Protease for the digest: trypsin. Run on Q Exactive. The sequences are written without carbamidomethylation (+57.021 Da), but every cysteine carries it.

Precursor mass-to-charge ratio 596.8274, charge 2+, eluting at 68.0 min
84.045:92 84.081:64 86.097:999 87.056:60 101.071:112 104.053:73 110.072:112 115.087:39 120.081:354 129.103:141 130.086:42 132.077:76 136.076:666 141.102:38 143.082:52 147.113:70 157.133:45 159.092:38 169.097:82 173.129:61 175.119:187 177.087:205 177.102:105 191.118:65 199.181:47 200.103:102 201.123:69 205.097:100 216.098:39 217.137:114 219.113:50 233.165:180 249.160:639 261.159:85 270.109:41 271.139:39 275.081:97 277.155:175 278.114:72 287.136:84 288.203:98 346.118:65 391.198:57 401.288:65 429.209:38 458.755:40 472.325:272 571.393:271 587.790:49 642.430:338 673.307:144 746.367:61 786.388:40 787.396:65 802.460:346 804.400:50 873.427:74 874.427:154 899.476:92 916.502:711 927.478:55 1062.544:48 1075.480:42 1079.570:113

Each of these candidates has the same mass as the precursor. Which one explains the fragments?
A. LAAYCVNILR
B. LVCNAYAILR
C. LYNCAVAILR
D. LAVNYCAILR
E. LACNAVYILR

LYNCAVAILR, choice C.

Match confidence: 0.99
Explained peaks: 86.10 [imm L/I]; 87.06 [imm N]; 136.08 [imm Y]; 175.12 [y1]; 249.16 [a2]; 275.08 [int. NC]; 277.16 [b2]; 278.11 [int. YN]; 288.20 [y2]; 346.12 [int. NCA]; 391.20 [b3]; 401.29 [y3]; 458.76 [y8²⁺]; 472.33 [y4]; 571.39 [y5]; 642.43 [y6]; 802.46 [y7]; 899.48 [y8-NH3]; 916.50 [y8]; 1062.54 [y9-NH3]; 1079.57 [y9]